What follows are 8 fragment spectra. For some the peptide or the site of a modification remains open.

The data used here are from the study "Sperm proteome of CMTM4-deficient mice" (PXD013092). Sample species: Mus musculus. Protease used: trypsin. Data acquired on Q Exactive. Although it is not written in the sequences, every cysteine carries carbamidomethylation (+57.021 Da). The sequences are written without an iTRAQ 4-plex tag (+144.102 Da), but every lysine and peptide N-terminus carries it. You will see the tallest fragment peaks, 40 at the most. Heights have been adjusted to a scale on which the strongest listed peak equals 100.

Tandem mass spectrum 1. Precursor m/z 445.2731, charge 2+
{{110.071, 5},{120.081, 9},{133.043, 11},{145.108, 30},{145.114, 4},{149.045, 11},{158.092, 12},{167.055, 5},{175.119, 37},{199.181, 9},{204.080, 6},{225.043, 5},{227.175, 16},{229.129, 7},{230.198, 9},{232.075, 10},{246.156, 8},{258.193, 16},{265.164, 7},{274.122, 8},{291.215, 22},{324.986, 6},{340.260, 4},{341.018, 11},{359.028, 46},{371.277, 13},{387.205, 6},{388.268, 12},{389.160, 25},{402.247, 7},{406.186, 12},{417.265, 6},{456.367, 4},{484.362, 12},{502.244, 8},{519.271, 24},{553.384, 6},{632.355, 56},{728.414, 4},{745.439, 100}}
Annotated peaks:
| m/z | ion |
|---|---|
| 175.119 | y1+ +R |
| 246.156 | y2+ +A |
| 519.271 | y5+ +AAM |
| 632.355 | y6+ +L |
| 258.193 | b1+ +L |
| 371.277 | b2+ +L |
| 158.092 | y1-NH3+ |
| 229.129 | y2-NH3+ |
| 502.244 | y5-NH3+ |
| 230.198 | a1+ |
| 274.122 | AAM internal |
| 387.205 | LAAM internal |
| 145.108 | intact tag |
What it could be:
1. LLAAMAR (confidence 0.50)

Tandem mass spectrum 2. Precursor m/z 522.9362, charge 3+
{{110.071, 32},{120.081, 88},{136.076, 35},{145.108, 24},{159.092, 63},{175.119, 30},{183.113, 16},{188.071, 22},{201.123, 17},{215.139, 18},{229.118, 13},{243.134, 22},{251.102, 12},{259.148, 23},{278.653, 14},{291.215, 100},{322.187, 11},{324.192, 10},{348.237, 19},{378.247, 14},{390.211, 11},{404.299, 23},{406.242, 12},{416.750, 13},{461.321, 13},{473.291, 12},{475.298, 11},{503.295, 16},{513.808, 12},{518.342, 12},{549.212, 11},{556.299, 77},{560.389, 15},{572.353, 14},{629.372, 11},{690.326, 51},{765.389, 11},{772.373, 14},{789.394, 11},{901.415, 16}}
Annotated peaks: none
What it could be: no confident match

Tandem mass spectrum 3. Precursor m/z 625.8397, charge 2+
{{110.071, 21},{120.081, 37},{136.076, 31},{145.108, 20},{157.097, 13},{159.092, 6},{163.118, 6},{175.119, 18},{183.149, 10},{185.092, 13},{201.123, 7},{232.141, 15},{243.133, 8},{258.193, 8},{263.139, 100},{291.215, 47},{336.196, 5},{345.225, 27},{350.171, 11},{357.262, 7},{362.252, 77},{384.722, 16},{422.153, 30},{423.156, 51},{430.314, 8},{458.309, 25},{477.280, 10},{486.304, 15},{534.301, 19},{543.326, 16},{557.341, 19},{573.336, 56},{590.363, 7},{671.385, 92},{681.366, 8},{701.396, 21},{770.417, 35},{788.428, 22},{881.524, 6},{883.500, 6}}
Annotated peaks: none
What it could be: unassigned

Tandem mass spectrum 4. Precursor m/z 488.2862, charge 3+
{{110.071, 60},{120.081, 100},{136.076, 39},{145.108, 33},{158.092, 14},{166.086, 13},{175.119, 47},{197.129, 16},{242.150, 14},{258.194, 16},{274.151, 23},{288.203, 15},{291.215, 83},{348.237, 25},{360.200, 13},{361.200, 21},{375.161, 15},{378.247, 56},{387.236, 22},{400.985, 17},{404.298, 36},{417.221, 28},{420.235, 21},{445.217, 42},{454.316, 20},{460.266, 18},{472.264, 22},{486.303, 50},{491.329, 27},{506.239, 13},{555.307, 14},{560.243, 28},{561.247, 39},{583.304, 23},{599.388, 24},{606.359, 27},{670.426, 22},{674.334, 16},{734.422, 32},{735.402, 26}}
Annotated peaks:
| m/z | ion |
|---|---|
| 291.215 | y1+ +K |
| 404.298 | y2+ +L |
| 274.151 | b1+ +E |
| 387.236 | b2+ +L |
| 486.303 | b3+ +V |
| 599.388 | b4+ +I |
| 670.426 | b5+ +A |
| 145.108 | intact tag |
What it could be:
1. ELVIAMEELK (confidence 0.95)
Mods: only the fixed ones | Formula: C60[13C]6H115N13[15N]2O19S | Share of listed intensity explained: 25% | Cleavages seen: 7 of 9 | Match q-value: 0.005 | Taxon: Mus musculus

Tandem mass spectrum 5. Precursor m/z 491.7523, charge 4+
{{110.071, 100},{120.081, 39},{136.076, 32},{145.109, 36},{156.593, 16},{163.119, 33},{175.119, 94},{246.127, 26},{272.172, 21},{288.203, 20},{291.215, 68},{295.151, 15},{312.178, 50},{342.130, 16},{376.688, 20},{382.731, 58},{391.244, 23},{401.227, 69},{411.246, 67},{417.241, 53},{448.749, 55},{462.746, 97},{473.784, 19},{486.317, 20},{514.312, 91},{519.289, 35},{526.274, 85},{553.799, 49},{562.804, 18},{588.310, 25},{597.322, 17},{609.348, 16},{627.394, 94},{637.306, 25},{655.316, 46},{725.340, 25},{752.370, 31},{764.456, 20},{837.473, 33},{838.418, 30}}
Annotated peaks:
| m/z | ion |
|---|---|
| 175.119 | y1+ +R |
| 312.178 | y2+ +H |
| 156.593 | y2++ |
| 411.246 | y3+ +V |
| 526.274 | y4+ +D |
| 655.316 | y5+ +E |
| 752.370 | y6+ +P |
| 376.688 | y6++ |
| 401.227 | b3+ +GAQ |
| 514.312 | b4+ +L |
| 627.394 | b5+ +L |
| 764.456 | b6+ +H |
| 382.731 | b6++ |
| 462.746 | b7++ +C |
| 519.289 | b8++ +L |
| 562.804 | b9++ +S |
| 295.151 | y2-NH3+ |
| 637.306 | y5-H2O+ |
| 553.799 | b9-H2O++ |
| 486.317 | a4+ |
| 342.130 | PED internal |
| 110.071 | Imm-H |
| 145.109 | intact tag |
What it could be:
1. GAQLLHCLSSPEDVHR selected as M+1 (confidence 0.90)
Mods: only the fixed ones | Formula: C80[13C]3H135N26[15N]O26S | Share of listed intensity explained: 68% | Cleavages seen: 13 of 15

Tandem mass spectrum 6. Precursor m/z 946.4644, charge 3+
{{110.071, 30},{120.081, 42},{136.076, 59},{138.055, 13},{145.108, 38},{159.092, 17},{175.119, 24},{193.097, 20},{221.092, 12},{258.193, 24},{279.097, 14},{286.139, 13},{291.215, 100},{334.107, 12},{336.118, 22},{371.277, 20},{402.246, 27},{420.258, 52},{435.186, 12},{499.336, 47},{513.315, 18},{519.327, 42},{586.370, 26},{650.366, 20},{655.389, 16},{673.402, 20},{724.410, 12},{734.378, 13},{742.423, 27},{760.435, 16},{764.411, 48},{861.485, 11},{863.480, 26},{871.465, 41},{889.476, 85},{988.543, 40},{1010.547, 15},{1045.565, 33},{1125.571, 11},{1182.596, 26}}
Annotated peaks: none
What it could be: none found

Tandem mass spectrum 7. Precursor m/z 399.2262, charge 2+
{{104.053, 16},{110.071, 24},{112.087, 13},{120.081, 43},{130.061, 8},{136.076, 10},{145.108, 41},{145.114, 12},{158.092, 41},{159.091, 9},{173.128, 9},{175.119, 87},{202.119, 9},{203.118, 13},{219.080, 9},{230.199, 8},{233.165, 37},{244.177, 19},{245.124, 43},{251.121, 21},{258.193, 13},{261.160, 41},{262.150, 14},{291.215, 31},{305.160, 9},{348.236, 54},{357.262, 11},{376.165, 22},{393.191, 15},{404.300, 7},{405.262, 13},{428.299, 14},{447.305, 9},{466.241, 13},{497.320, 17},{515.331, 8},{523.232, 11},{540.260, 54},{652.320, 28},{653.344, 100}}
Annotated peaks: none
What it could be: no confident match

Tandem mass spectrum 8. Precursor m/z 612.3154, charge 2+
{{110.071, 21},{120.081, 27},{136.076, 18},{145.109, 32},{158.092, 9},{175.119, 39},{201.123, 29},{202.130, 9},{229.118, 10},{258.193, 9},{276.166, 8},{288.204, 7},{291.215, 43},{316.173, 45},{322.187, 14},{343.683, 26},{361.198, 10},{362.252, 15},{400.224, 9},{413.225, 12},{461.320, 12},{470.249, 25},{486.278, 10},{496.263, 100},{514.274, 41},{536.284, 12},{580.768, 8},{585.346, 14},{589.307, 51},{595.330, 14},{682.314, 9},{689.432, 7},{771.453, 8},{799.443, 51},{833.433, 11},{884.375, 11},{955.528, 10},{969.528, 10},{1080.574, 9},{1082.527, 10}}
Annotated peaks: none
What it could be: unknown